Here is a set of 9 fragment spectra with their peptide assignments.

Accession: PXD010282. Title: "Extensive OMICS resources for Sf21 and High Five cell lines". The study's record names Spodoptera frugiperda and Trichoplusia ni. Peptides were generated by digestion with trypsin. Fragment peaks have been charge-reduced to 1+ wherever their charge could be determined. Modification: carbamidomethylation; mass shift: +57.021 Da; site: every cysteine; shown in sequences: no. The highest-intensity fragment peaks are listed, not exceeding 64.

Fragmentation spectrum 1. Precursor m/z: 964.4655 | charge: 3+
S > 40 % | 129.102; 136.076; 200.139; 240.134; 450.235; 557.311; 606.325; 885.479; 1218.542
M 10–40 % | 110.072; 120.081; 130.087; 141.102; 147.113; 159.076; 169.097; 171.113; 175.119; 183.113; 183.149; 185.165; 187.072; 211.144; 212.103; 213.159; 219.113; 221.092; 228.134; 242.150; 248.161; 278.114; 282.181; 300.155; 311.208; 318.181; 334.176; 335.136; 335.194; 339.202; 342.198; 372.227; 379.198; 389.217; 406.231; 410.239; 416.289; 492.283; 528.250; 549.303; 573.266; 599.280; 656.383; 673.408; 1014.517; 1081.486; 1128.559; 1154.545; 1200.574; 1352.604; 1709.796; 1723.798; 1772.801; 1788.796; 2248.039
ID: DALQTISDKLDDVAM[Oxidation]ENEPDEQLRK at M+2 (prob. 0.90)
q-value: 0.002; Observed mass: 2890.375 Da (M+2 peak)
Identified fragments: 129.102 y1-18, 130.087 y1-17, 147.113 y1, 159.076 a2, 187.072 b2, 200.139 y3-17^2+, 300.155 b3, 885.479 y7, 1014.517 y8, 1128.559 y9, 2248.039 y19

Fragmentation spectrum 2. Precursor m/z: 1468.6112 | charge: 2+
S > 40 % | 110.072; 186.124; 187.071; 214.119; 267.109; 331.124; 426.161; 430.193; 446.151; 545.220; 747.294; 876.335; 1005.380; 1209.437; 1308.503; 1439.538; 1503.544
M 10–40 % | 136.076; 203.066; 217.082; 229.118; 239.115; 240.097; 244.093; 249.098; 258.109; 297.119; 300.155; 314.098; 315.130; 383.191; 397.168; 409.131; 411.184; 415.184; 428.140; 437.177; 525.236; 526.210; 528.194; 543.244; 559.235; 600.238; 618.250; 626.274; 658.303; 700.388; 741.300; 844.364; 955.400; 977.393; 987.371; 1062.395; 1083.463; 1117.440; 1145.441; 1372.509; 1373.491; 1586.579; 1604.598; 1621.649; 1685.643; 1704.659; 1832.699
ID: HESTYEEEGM[Oxidation]YMTVEQGEIDSENVI at M+1 (prob. 0.90)
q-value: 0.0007; Organism: Spodoptera frugiperda; Observed mass: 2935.208 Da (M+1 peak)
Identified fragments: 110.072 H immonium, 136.076 Y immonium, 239.115 a2, 249.098 b2-18, 267.109 b2, 297.119 internal-EQG-18, 300.155 internal-GEI, 315.130 internal-EQG, 331.124 internal-SEN, 415.184 internal-GEID, 430.193 internal-SENV, 437.177 b4-18, 446.151 internal-DSEN, 600.238 b5-18, 618.250 b5, 658.303 y6-18, 747.294 b6, 876.335 b7, 987.371 b8-18, 1005.380 b8, 1062.395 b9, 1145.441 b10-64, 1209.437 b10, 1308.503 b11-64, 1372.509 b11, 1439.538 b12-64, 1503.544 b12, 1586.579 b13-18, 1604.598 b13, 1685.643 b14-18, 1832.699 b15

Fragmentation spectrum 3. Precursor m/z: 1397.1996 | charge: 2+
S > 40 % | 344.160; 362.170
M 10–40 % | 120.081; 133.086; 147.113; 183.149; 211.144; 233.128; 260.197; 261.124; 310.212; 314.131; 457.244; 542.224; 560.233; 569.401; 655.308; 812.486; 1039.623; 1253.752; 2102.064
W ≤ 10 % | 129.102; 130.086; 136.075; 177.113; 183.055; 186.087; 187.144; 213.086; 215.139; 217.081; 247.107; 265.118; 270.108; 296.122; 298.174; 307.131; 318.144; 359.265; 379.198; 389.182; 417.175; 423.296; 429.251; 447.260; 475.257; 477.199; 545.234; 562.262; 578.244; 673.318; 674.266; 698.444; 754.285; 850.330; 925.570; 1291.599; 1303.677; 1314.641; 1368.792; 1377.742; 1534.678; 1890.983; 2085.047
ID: SEPYTLPDGFQW[Trp->Kynurenin]DTLNLNEPLVLK (prob. 0.85)
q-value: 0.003; Organism: Spodoptera frugiperda; Observed mass: 2792.385 Da
Identified fragments: 120.081 F immonium, 129.102 y1-18, 130.086 y1-17, 136.075 Y immonium, 147.113 y1, 217.081 b2, 260.197 y2, 270.108 internal-PDG, 296.122 b3-18, 310.212 internal-PLV, 314.131 b3, 344.160 internal-PYT-18, 359.265 y3, 362.170 internal-PYT, 417.175 internal-PDGF, 423.296 internal-PLVL, 475.257 internal-PYTL, 477.199 b4, 545.234 internal-PDGFQ, 560.233 b5-18, 569.401 y5, 578.244 b5, 673.318 b6-18, 698.444 y6, 812.486 y7, 925.570 y8, 1039.623 y9, 1253.752 y11, 1890.983 y16, 2085.047 y18-18

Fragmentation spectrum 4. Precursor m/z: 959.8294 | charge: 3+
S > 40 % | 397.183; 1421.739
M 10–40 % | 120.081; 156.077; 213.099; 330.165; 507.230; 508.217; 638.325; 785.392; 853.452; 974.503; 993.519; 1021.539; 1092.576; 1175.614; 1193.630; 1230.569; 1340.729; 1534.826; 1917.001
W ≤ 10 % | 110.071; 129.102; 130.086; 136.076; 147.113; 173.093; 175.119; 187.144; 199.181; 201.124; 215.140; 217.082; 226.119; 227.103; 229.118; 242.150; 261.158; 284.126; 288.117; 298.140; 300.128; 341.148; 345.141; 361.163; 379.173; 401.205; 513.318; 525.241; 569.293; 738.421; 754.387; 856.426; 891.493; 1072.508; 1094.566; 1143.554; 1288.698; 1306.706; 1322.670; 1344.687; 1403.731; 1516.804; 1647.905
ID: VSGLRPQDPAATLDLISASEAFLQPSGH (prob. 0.99)
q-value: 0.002; Observed mass: 2876.466 Da
Identified fragments: 110.071 H immonium, 120.081 F immonium, 156.077 y1, 173.093 internal-AT, 187.144 internal-TL-28, 201.124 internal-IS, 213.099 y2, 215.140 internal-TL, 217.082 internal-SE, 226.119 b3-18, 229.118 internal-LD, 242.150 internal-LQ, 261.158 internal-FL, 284.126 internal-DPA, 288.117 internal-ASE, 300.128 y3, 330.165 internal-TLD, 341.148 internal-PQD, 379.173 y4-18, 397.183 y4, 401.205 internal-ATLD, 507.230 y5-18, 508.217 y5-17, 513.318 b5, 525.241 y5, 569.293 internal-PAATLD, 638.325 y6, 738.421 b7, 785.392 y7, 853.452 b8, 856.426 y8, 1021.539 b10, 1072.508 y10, 1092.576 b11, 1143.554 y11, 1175.614 b12-18, 1193.630 b12, 1230.569 y12, 1288.698 b13-18, 1306.706 b13, 1403.731 b14-18, 1421.739 b14, 1516.804 b15-18, 1534.826 b15, 1647.905 b16

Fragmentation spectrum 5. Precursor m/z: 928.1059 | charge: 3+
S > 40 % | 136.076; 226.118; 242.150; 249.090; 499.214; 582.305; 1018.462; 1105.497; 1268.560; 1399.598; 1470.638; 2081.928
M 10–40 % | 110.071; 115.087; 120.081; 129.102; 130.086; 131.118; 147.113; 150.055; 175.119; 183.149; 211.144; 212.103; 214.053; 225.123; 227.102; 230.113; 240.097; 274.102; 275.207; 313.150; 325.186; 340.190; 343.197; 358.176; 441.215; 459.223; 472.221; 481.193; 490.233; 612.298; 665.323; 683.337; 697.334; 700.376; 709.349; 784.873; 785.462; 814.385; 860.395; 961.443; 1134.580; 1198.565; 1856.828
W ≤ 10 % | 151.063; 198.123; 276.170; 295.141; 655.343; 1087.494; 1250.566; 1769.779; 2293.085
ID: LQTM[Oxidation]PLPQSGEIAMYSGTYDCFKK at M+1 (prob. 0.99)
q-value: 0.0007; Organism: Spodoptera frugiperda; Observed mass: 2781.296 Da (M+1 peak)
Identified fragments: 120.081 F immonium, 129.102 y1-18, 130.086 y1-17, 136.076 Y immonium, 147.113 y1, 183.149 internal-PL-28, 198.123 internal-PQ-28, 211.144 internal-PL, 212.103 internal-QT-18, 225.123 b2-17, 226.118 internal-PQ, 230.113 internal-QT, 242.150 b2, 249.090 internal-TM[Oxidation], 274.102 internal-SGE, 275.207 y2, 276.170 internal-FK, 295.141 internal-PQS-18, 313.150 internal-PQS, 325.186 b3-18, 343.197 b3, 459.223 internal-TM[Oxidation]PL, 472.221 b4-18, 490.233 b4, 499.214 internal-PQSGE, 582.305 y4, 612.298 internal-PQSGEI, 683.337 b6-17, 697.334 y5, 860.395 y6, 961.443 y7, 1018.462 y8, 1087.494 y9-18, 1105.497 y9, 1134.580 b11-64, 1198.565 b11, 1268.560 y10, 1399.598 y11, 1470.638 y12, 1769.779 y15, 1856.828 y16, 2081.928 y18

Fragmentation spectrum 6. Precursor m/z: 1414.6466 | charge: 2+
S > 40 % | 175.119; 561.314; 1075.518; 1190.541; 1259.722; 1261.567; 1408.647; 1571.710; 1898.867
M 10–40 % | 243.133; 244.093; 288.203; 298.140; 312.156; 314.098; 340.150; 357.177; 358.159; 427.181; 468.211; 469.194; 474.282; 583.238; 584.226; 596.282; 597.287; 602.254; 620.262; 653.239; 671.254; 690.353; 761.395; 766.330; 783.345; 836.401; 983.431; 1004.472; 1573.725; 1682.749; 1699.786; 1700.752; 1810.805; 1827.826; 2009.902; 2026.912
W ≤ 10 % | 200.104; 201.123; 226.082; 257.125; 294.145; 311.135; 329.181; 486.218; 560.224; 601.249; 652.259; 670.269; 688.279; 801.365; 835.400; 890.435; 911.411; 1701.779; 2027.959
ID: QDLEDSLQAQQYFADANEAESWIR at M+1 (prob. 0.99)
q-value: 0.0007; Observed mass: 2827.279 Da (M+1 peak)
Identified fragments: 175.119 y1, 200.104 internal-QA, 201.123 internal-SL, 226.082 b2-18, 243.133 internal-LE, 244.093 b2, 257.125 internal-QQ, 288.203 y2, 329.181 a3, 340.150 b3-17, 357.177 b3, 358.159 internal-DLE, 468.211 b4-18, 469.194 b4-17, 474.282 y3, 486.218 b4, 561.314 y4, 583.238 b5-18, 584.226 b5-17, 601.249 b5, 602.254 b5 isotope, 670.269 b6-18, 671.254 b6-17, 688.279 b6, 690.353 y5, 761.395 y6, 783.345 b7-18, 801.365 b7, 890.435 y7, 911.411 b8-18, 983.431 b9-17, 1004.472 y8, 1075.518 y9, 1190.541 y10, 1261.567 y11, 1408.647 y12, 1571.710 y13, 1682.749 y14-17, 1699.786 y14, 1810.805 y15-17, 1827.826 y15, 1898.867 y16, 2009.902 y17-17, 2026.912 y17

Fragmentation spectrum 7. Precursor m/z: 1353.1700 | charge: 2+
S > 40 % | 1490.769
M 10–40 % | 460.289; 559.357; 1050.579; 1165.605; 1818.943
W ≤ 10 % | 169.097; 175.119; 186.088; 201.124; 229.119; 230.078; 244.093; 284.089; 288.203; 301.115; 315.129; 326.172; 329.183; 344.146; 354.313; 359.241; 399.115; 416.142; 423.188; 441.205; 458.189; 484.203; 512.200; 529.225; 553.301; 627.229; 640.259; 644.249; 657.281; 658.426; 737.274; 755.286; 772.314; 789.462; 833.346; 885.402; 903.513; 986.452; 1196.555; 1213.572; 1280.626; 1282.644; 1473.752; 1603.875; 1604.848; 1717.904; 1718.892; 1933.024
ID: DLDNADQLTNLPIDDFNMVVTALR at M+2 (prob. 0.99)
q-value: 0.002; Observed mass: 2704.325 Da (M+2 peak)
Identified fragments: 175.119 y1, 186.088 internal-NA, 201.124 a2, 229.119 b2, 230.078 internal-DN, 244.093 internal-DQ, 288.203 y2, 301.115 internal-DNA, 315.129 internal-ADQ, 326.172 internal-PID, 329.183 internal-LTN, 344.146 b3, 359.241 y3, 416.142 internal-DNAD, 458.189 b4, 460.289 y4, 512.200 b5-17, 529.225 b5, 559.357 y5, 627.229 b6-17, 644.249 b6, 658.426 y6, 755.286 b7-17, 772.314 b7, 789.462 y7, 885.402 b8, 903.513 y8, 986.452 b9, 1050.579 y9, 1165.605 y10, 1196.555 b11-17, 1213.572 b11, 1280.626 y11, 1473.752 y13-17, 1490.769 y13, 1717.904 y15, 1818.943 y16

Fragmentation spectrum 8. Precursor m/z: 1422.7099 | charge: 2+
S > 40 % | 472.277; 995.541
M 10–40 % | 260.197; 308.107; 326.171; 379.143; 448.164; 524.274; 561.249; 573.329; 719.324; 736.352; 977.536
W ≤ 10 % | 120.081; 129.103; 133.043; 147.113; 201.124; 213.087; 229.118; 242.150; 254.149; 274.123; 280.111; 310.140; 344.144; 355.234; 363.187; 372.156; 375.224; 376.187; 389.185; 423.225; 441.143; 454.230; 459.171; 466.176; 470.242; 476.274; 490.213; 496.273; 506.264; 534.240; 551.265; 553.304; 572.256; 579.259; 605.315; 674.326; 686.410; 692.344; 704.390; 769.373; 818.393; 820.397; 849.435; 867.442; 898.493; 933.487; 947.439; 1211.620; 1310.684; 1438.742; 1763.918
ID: CFASLIQLM[Oxidation]PLDGAVSEPPDLTPDLK at M+1 (prob. 0.99)
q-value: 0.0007; Observed mass: 2843.405 Da (M+1 peak)
Identified fragments: 120.081 F immonium, 129.103 y1-18, 133.043 a1, 147.113 y1, 201.124 internal-SL, 213.087 internal-PD, 229.118 internal-LD, 242.150 internal-IQ, 260.197 y2, 280.111 a2, 308.107 b2, 310.140 internal-PPD, 326.171 internal-PLD, 355.234 internal-LIQ, 375.224 y3, 379.143 b3, 389.185 internal-QLM[Oxidation], 423.225 internal-PPDL, 448.164 b4-18, 454.230 internal-PLDGA, 466.176 b4, 472.277 y4, 524.274 internal-PPDLT, 551.265 a5, 561.249 b5-18, 573.329 y5, 579.259 b5, 686.410 y6, 692.344 b6, 820.397 b7, 898.493 y8, 933.487 b8, 977.536 y9-18, 995.541 y9, 1211.620 y11, 1310.684 y12, 1438.742 y14, 1763.918 y17

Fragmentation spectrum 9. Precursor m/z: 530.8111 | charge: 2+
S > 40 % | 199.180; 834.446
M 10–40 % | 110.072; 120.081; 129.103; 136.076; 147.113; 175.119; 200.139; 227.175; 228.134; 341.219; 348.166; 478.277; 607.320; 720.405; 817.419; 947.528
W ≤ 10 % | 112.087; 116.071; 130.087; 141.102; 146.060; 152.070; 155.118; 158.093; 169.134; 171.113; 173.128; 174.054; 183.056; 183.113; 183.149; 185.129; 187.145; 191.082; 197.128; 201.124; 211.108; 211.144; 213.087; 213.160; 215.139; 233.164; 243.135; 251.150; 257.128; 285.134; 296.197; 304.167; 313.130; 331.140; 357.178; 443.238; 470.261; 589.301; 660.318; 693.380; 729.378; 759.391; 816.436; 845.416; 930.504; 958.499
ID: ILNIELW[Trp->Kynurenin]R (prob. 0.90)
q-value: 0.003; Observed mass: 1059.608 Da
Identified fragments: 112.087 R-17 immonium, 158.093 y1-17, 175.119 y1, 199.180 a2, 200.139 internal-LN-28, 215.139 internal-IE-28, 227.175 b2, 228.134 internal-LN, 243.135 internal-IE, 304.167 y4^2+, 341.219 b3, 348.166 y2-17, 357.178 internal-NIE, 470.261 internal-LNIE, 478.277 y3, 607.320 y4, 720.405 y5, 816.436 y6-18, 817.419 y6-17, 834.446 y6, 930.504 y7-17, 947.528 y7